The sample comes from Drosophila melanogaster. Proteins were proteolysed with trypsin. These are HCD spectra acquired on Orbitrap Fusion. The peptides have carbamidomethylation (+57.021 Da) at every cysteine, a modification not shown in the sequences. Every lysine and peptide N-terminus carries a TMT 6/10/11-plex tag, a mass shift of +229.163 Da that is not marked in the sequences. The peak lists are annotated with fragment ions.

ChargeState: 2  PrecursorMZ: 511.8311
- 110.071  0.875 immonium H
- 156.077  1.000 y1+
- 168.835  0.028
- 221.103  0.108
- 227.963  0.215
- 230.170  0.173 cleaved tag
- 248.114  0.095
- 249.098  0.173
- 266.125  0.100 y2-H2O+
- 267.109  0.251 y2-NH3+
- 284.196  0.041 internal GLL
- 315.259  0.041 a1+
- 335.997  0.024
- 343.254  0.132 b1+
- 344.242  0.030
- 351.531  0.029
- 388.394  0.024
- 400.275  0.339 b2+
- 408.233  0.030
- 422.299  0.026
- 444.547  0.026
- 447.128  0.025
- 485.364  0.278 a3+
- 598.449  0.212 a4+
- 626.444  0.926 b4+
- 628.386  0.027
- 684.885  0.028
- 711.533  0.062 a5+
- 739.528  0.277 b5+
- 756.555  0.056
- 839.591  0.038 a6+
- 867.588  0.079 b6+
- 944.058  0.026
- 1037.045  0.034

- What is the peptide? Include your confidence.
  LGLLLQH
Chance of being right: 95%

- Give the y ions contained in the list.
  y1.

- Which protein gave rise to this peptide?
  Importin subunit alpha (Pen, P52295), residues 329 to 335.

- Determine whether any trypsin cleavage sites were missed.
  Missed cleavages: none.